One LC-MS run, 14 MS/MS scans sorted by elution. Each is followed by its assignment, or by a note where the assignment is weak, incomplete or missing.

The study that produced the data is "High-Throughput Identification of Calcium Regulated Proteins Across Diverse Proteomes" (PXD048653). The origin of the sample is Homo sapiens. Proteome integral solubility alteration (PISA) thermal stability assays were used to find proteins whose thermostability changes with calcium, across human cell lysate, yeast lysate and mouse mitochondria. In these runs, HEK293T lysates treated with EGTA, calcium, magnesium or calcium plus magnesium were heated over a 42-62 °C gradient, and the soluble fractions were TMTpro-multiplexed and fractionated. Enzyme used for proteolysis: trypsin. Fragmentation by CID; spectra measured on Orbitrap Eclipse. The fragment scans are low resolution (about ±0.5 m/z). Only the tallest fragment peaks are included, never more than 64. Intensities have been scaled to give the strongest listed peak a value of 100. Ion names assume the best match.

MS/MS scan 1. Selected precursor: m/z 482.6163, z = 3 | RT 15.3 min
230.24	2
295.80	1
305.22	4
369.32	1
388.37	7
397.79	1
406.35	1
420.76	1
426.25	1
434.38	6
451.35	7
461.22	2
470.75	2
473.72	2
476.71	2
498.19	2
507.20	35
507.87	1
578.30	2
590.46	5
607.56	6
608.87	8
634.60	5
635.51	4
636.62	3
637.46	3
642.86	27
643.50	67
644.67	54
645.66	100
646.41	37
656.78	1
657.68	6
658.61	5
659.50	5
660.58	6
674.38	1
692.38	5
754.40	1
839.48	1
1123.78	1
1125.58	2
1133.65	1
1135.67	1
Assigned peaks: {"451.35": "y1 +K[+304.2071]", "607.56": "y2 +R", "507.20": "y7++", "578.30": "b3 +[+304.2071]-EGS", "692.38": "b5 +GG", "839.48": "b6 +F", "590.46": "y2-NH3", "476.71": "prec-H2O+++"}
What it could be:
1. [+304.2071]-EGSGGFRK[+304.2071]: 90%
Modified residues: a TMTpro tag on the N-terminus and a TMTpro tag on K8 | Chemical formula: C51[13C]14H106N14[15N]4O18 | Measured neutral mass: 1444.827 Da | Order not fixed by the main ion series: G2-S3

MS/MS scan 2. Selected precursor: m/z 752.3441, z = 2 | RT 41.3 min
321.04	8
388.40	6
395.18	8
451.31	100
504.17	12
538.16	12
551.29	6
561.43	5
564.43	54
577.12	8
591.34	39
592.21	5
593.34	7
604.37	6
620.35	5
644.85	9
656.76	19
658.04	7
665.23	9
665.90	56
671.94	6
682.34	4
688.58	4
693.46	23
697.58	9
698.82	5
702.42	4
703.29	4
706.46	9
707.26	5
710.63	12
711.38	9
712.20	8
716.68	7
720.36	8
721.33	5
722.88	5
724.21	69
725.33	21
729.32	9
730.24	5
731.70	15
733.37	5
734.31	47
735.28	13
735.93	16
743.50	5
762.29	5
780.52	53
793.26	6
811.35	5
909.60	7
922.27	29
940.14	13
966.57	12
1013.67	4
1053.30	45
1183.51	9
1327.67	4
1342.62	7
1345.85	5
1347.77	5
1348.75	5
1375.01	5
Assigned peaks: {"451.31": "y1 +K[+304.2071]", "564.43": "y2 +L", "693.46": "y3 +E", "780.52": "y4 +S", "909.60": "y5 +E", "966.57": "y6 +G", "1183.51": "y8 +GC[+57.0215]", "665.90": "y9++ +M[+15.9949]", "321.04": "b2 +[+42.0106]-MM[+15.9949]", "538.16": "b4 +GC[+57.0215]", "724.21": "b6 +GE", "811.35": "b7 +S", "1053.30": "b9 +EL", "577.12": "b5-H2O", "793.26": "b7-H2O", "922.27": "b8-H2O", "743.50": "prec-H2O++", "725.33": "b6 iso1"}
What it could be:
1. [+42.0106]-MM[+15.9949]GC[+57.0215]GESELK[+304.2071]: 95%
Modified residues: acetylation on the N-terminus, oxidation on M2, carbamidomethylation on C4 and a TMTpro tag on K10 | Chemical formula: C54[13C]7H103N13[15N]2O22S3 | Measured neutral mass: 1502.674 Da | Order not fixed by the main ion series: G3-C4

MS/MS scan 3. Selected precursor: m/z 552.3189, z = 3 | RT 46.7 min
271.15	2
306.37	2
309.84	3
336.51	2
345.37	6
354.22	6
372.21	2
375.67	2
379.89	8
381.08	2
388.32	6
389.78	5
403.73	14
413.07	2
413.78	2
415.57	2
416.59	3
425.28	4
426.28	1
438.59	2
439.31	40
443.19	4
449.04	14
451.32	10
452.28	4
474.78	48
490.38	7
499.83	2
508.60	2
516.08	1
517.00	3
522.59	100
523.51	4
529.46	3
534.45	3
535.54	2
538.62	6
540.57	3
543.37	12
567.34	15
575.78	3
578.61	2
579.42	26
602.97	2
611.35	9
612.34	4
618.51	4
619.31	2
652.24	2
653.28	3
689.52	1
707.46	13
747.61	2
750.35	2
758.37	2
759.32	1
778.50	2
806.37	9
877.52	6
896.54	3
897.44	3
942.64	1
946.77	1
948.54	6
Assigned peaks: {"451.32": "y1 +K[+304.2071]", "579.42": "y3 +AG", "707.46": "y4 +Q", "778.50": "y5 +A", "389.78": "y5++", "425.28": "y6++ +A", "806.37": "b5", "403.73": "b5++", "877.52": "b6 +A", "439.31": "b6++", "490.38": "y2-H2O", "474.78": "y7++ or b7++"}
What it could be:
1. [+304.2071]-M[+15.9949]ASPVAAQAGK[+304.2071]: 99%
Modified residues: a TMTpro tag on the N-terminus, oxidation on M1 and a TMTpro tag on K11 | Chemical formula: C59[13C]14H125N15[15N]4O21S | Measured neutral mass: 1653.935 Da | Order not fixed by the main ion series: M1-V5, A9-G10

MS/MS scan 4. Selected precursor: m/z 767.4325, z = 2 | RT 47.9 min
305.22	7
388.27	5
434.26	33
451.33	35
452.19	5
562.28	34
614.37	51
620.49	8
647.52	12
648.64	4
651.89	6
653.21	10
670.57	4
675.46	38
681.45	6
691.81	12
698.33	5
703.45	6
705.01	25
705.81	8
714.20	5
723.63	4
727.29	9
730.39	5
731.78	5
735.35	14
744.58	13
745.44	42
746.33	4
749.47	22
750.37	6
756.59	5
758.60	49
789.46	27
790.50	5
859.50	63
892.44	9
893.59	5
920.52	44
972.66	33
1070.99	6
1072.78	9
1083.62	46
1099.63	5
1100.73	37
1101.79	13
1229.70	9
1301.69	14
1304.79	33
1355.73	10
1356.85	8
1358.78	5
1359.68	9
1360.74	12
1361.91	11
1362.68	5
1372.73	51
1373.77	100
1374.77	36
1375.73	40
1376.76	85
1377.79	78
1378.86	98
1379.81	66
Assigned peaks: {"451.33": "y1 +K[+304.2071]", "614.37": "y2 +Y", "745.44": "y3 +M", "859.50": "y4 +N", "972.66": "y5 +I", "1100.73": "y6 +Q", "434.26": "b1 +[+304.2071]-E", "562.28": "b2 +Q", "675.46": "b3 +I", "789.46": "b4 +N", "920.52": "b5 +M", "1083.62": "b6 +Y", "647.52": "a3", "758.60": "prec-H2O++", "452.19": "y1 iso1", "746.33": "y3 iso1", "790.50": "b4 iso1", "1101.79": "y6 iso1"}
What it could be:
1. [+304.2071]-EQINMYK[+304.2071]: 99%
Modified residues: a TMTpro tag on the N-terminus and a TMTpro tag on K7 | Chemical formula: C56[13C]14H114N12[15N]4O19S | Measured neutral mass: 1532.850 Da | Order not fixed by the main ion series: none

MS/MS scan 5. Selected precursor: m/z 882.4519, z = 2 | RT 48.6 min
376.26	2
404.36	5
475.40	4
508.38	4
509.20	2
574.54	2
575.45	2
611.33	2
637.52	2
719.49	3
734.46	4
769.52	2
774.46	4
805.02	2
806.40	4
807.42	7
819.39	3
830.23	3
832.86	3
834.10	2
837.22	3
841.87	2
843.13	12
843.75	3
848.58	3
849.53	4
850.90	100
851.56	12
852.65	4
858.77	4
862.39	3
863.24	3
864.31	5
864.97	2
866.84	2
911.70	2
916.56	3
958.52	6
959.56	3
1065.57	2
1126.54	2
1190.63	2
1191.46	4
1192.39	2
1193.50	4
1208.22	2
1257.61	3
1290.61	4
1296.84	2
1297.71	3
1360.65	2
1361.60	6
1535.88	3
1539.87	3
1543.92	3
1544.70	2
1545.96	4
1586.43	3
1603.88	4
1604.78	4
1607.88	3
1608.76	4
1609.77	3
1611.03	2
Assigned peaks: {"508.38": "y2 +GK[+304.2071]", "637.52": "y3 +E", "1360.65": "y9", "404.36": "b1 +[+304.2071]-V", "475.40": "b2 +A", "574.54": "b3 +V", "734.46": "b4 +C[+57.0215]", "849.53": "b5 +D", "376.26": "a1"}
What it could be:
1. [+304.2071]-VAVC[+57.0215]DMM[+15.9949]EGK[+304.2071]: 45%
2. [+304.2071]-VAVC[+57.0215]DM[+15.9949]MEGK[+304.2071]: 40%
Measured neutral mass: 1762.889 Da

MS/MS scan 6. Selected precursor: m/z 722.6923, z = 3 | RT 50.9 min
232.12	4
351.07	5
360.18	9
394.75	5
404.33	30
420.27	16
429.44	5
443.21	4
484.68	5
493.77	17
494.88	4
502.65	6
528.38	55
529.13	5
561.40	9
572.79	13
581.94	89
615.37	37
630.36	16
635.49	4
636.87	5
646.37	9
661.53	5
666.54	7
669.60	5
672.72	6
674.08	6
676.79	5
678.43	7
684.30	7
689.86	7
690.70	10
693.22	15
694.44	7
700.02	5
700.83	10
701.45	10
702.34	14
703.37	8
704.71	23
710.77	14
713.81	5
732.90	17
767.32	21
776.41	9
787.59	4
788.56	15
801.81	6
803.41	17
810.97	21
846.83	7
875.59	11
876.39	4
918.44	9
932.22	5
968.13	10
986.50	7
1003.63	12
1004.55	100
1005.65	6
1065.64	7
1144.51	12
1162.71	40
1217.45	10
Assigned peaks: {"232.12": "y2 +GR", "528.38": "y5 +PQA", "615.37": "y6 +S", "702.34": "y7 +S", "803.41": "y8 +T", "918.44": "y9 +D", "1065.64": "y10 +F", "1162.71": "y11 +P", "581.94": "y11++", "646.37": "y12++ +E", "689.86": "y13++ +S", "404.33": "b1 +[+304.2071]-V", "630.36": "b3 +PE", "701.45": "b4 +A", "788.56": "b5 +S", "875.59": "b6 +S", "1004.55": "b7 +E", "732.90": "b11++", "776.41": "b12++ +S", "968.13": "b16++", "572.79": "y11-H2O++", "986.50": "b7-H2O", "810.97": "b13-H2O++", "703.37": "y7 iso1", "1005.65": "b7 iso1"}
What it could be:
1. [+304.2071]-VPEASSEPFDTSSPQAGR: 99%
Modified residues: a TMTpro tag on the N-terminus | Chemical formula: C86[13C]7H145N23[15N]2O34 | Measured neutral mass: 2165.055 Da | Order not fixed by the main ion series: P2-E3, P14-A16, G17-R18

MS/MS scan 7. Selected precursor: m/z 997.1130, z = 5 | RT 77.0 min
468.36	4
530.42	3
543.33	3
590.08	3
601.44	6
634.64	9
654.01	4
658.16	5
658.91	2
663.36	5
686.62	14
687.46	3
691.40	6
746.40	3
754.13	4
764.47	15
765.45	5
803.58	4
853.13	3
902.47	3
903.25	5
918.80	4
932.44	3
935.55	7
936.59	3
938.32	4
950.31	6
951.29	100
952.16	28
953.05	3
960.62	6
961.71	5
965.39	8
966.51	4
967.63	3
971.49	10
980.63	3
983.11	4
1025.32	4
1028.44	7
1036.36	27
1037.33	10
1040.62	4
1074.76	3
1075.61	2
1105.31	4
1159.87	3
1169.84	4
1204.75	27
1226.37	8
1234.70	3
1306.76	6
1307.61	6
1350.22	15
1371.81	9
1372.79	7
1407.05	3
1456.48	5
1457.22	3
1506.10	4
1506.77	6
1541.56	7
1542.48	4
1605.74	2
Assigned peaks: {"935.55": "y5", "468.36": "y5++", "1371.81": "y9", "686.62": "y9++", "951.29": "y11++ +PK[+304.2071]", "1036.36": "y13++ +VA", "1226.37": "y24+++", "663.36": "b3 +[+304.2071]-ETQ", "764.47": "b4 +T", "960.62": "b6 +PV", "1306.76": "b9 +M[+15.9949]AQ", "983.11": "b12++ +PK[+304.2071]E", "1040.62": "b13++ +D", "1456.48": "b20++", "1204.75": "b24+++", "765.45": "b4 iso1", "936.59": "y5 iso1", "961.71": "b6 iso1", "1307.61": "b9 iso1", "1372.79": "y9 iso1"}
What it could be:
1. [+304.2071]-ETQTPVM[+15.9949]AQPK[+304.2071]EDEEEDDDVVAPK[+304.2071]PPIEPEEEK[+304.2071]: 99%
Modified residues: a TMTpro tag on the N-terminus, oxidation on M7, a TMTpro tag on K11, a TMTpro tag on K24 and a TMTpro tag on K33 | Chemical formula: C191[13C]28H350N42[15N]8O77S | Measured neutral mass: 4980.529 Da | Order not fixed by the main ion series: E1-Q3, P5-V6, M7-Q9, P10-E12, E14-V20, V21-A22, P23-K24, P25-E28, P29-K33

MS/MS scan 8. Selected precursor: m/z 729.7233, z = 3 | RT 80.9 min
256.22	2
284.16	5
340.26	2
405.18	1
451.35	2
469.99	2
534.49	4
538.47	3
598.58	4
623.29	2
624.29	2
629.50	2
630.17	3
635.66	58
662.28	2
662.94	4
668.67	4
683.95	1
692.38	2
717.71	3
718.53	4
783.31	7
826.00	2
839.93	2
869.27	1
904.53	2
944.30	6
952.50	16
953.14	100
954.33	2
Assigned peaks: {"538.47": "y2 +SK[+304.2071]", "469.99": "y5++ +EDR", "534.49": "y6++ +E", "598.58": "y7++ +Q", "662.28": "y8++ +Q", "783.31": "y10++ +LQ", "952.50": "y13++ +PEL", "635.66": "y13+++", "668.67": "y14+++ +V", "284.16": "b3 +[+42.0106]-AAV", "623.29": "b6 +PEL"}
What it could be:
1. [+42.0106]-AAVPELLQQQEEDRSK[+304.2071]: 99%
Modified residues: acetylation on the N-terminus and a TMTpro tag on K16 | Chemical formula: C87[13C]7H156N24[15N]2O33 | Measured neutral mass: 2186.148 Da | Order not fixed by the main ion series: A1-A2, P4-L6, L7-Q8, E12-R14, S15-K16

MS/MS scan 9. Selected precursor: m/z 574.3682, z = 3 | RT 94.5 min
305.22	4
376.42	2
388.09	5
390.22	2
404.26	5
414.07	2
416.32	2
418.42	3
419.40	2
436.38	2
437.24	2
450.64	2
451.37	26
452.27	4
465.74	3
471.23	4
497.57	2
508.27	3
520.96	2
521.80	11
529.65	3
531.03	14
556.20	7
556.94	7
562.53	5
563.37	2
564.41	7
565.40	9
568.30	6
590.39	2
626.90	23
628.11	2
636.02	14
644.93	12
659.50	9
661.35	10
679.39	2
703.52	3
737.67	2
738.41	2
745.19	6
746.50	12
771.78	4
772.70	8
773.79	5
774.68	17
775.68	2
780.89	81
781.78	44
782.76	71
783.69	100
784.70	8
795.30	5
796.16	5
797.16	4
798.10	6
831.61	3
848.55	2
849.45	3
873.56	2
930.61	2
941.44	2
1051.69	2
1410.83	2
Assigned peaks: {"451.37": "y1 +K[+304.2071]", "848.55": "y5", "531.03": "y7++ +IV", "659.50": "y9++ +QE", "404.26": "b1 +[+304.2071]-V", "661.35": "b3 +QE", "873.56": "b5 +IV", "930.61": "b6 +G", "636.02": "b9++ +ALR", "590.39": "y2-NH3", "703.52": "y3-NH3", "831.61": "y5-NH3", "626.90": "b9-H2O++", "376.42": "a1", "746.50": "a4", "774.68": "b4 or y4-NH3", "452.27": "y1 iso1"}
What it could be:
1. [+304.2071]-VQEIVGALRK[+304.2071]: 99%
Modified residues: a TMTpro tag on the N-terminus and a TMTpro tag on K10 | Chemical formula: C65[13C]14H139N17[15N]4O20 | Measured neutral mass: 1720.083 Da | Order not fixed by the main ion series: Q2-E3, I4-V5, A7-R9

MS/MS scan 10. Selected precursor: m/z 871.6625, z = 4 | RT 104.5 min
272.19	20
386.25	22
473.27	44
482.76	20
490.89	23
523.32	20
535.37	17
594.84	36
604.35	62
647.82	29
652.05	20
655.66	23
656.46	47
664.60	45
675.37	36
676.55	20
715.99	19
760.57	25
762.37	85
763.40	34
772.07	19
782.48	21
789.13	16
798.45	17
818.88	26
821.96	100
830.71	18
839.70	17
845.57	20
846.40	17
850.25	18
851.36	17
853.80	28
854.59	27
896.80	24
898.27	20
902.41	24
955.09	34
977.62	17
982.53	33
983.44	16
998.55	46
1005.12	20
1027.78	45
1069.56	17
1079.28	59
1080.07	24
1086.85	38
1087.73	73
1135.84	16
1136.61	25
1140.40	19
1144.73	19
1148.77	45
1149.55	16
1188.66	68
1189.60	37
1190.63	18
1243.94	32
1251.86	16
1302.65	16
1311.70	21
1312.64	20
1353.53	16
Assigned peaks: {"272.19": "y2 +PR", "386.25": "y3 +N", "473.27": "y4 +S", "604.35": "y5 +M", "675.37": "y6 +A", "762.37": "y7 +S", "1188.66": "y11", "594.84": "y11++", "1302.65": "y12 +N", "652.05": "y12++", "715.99": "y13++ +Q", "1086.85": "y20++", "1251.86": "y23++ +SQN", "523.32": "b2 +[+304.2071]-SM", "782.48": "b4 +MQ", "982.53": "b6 +SL", "1069.56": "b7 +S", "1311.70": "b9 +QN", "656.46": "b9++", "1027.78": "b16++", "1148.77": "b18++ +QN", "676.55": "y6 iso1", "763.40": "y7 iso1", "983.44": "b6 iso1", "1189.60": "y11 iso1", "1312.64": "b9 iso1"}
What it could be:
1. [+304.2071]-SMMQSLSQNPDLAAQM[+15.9949]QNPDTLSAMSNPR: 99%
Modified residues: a TMTpro tag on the N-terminus and oxidation on M16 | Chemical formula: C135[13C]7H236N40[15N]2O51S4 | Measured neutral mass: 3482.621 Da | Order not fixed by the main ion series: S1-M2, M3-Q4, S5-L6, Q8-N9, P10-M16, P19-L22, P28-R29

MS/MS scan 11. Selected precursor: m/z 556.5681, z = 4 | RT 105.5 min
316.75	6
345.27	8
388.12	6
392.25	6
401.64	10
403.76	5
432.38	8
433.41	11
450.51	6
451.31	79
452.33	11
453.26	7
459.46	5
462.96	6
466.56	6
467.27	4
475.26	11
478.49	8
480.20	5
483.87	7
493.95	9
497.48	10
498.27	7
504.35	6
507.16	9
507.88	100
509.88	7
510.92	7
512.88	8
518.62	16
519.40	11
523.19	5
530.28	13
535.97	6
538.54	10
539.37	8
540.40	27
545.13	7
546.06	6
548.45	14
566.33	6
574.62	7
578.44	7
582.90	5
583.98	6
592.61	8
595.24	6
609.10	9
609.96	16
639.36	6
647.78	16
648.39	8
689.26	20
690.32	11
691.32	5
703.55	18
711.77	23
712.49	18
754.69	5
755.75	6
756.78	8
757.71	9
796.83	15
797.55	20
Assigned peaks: {"647.78": "y12++", "711.77": "y13++ +Q", "796.83": "y15++ +GL", "433.41": "b1 +[+304.2071]-Q", "504.35": "b2 +A"}
What it could be:
1. [+304.2071]-QAQGLQQELGGLHSALLR: 65%
Measured neutral mass: 2222.243 Da

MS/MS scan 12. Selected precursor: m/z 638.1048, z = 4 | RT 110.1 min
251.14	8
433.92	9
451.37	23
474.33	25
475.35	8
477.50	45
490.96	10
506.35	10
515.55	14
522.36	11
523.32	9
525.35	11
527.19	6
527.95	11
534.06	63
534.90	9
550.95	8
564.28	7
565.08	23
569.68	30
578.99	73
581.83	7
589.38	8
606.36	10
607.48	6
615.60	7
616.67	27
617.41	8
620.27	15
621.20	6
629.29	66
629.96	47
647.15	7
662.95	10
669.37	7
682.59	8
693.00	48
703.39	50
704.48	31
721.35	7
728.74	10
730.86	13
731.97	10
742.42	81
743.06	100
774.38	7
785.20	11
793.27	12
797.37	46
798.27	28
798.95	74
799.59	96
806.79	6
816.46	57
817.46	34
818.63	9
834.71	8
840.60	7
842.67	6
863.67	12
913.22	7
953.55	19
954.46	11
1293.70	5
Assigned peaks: {"474.33": "y3 +LWR", "589.38": "y4 +D", "703.39": "y5 +N", "816.46": "y6 +I", "953.55": "y7 +H", "477.50": "y7++", "534.06": "y8++ +L", "647.15": "y10++ +PE", "842.67": "y13++ +YVE", "433.92": "b2++ +[+304.2071]-K[+304.2071]E", "515.55": "b3++ +Y", "565.08": "b4++ +V", "629.29": "b5++ +E", "742.42": "b7++ +PE", "798.95": "b8++ +L", "578.99": "b9+++ +H", "616.67": "b10+++ +I", "693.00": "b12+++ +ND", "475.35": "y3 iso1", "817.46": "y6 iso1", "954.46": "y7 iso1"}
What it could be:
1. [+304.2071]-K[+304.2071]EYVEPELHINDLWR: 99%
Modified residues: a TMTpro tag on the N-terminus and a TMTpro tag on K1 | Chemical formula: C105[13C]14H183N25[15N]4O32 | Measured neutral mass: 2548.390 Da | Order not fixed by the main ion series: K1-E2, P6-E7, L13-R15

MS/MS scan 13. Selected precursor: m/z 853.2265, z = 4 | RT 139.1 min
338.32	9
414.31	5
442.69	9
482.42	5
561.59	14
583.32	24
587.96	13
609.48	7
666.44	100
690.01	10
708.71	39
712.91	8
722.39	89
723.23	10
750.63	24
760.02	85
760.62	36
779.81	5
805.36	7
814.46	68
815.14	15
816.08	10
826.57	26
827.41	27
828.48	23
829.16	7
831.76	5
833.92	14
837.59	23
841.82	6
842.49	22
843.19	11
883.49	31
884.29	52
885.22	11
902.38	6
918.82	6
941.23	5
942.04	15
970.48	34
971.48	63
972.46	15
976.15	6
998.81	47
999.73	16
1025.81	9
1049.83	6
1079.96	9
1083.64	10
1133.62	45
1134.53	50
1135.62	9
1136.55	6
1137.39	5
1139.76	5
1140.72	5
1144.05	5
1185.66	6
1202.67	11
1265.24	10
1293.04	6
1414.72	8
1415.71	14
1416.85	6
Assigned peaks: {"338.32": "y2 +YR", "826.57": "y6", "883.49": "y7 +G", "970.48": "y8 +S", "1133.62": "y9 +Y", "1414.72": "y12 +PAL", "609.48": "b5++", "842.49": "b10++", "941.23": "b12++ +PT", "998.81": "b13++ +D", "666.44": "b13+++", "722.39": "b15+++ +PA", "760.02": "b16+++ +L", "814.46": "b17+++ +Y", "1293.04": "b19++ +SG", "976.15": "b22+++ +PFP"}
What it could be:
1. [+304.2071]-NK[+304.2071]LPRPAPSLPTDPALYSGPFPFYR: 99%
Modified residues: a TMTpro tag on the N-terminus and a TMTpro tag on K2 | Chemical formula: C149[13C]14H247N35[15N]4O40 | Measured neutral mass: 3408.877 Da | Order not fixed by the main ion series: N1-R5, P6-L10, P11-T12, P14-A15, P20-P22, Y24-R25

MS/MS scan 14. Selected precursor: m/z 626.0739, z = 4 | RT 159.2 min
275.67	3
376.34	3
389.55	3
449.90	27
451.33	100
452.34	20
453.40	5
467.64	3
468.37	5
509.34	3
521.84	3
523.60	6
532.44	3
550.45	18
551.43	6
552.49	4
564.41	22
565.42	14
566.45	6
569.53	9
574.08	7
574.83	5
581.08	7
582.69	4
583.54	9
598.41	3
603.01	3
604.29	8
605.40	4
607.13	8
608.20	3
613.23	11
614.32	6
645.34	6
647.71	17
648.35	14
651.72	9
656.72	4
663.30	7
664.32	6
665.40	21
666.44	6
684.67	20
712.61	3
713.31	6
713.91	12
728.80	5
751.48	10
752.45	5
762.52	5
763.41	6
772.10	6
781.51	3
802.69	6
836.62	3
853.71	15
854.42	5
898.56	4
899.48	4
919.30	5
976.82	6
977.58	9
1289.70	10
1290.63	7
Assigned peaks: {"451.33": "y1 +K[+304.2071]", "550.45": "y2 +V", "665.40": "y3 +D", "376.34": "b1 +[+304.2071]-A", "604.29": "b3 +DI", "751.48": "b4 +F", "898.56": "b5 +M[+15.9949]", "449.90": "b5++", "1289.70": "b8 +FDE", "645.34": "b8++", "532.44": "y2-H2O", "648.35": "y3-NH3", "853.71": "b12-H2O++", "452.34": "y1 iso1", "551.43": "y2 iso1", "666.44": "y3 iso1", "752.45": "b4 iso1", "1290.63": "b8 iso1"}
What it could be:
1. [+304.2071]-ADIFM[+15.9949]FDEPSSYLDVK[+304.2071]: 99%
Modified residues: a TMTpro tag on the N-terminus, oxidation on M5 and a TMTpro tag on K16 | Chemical formula: C102[13C]14H175N19[15N]4O35S | Measured neutral mass: 2500.266 Da | Order not fixed by the main ion series: D2-I3, F6-E8, P9-L13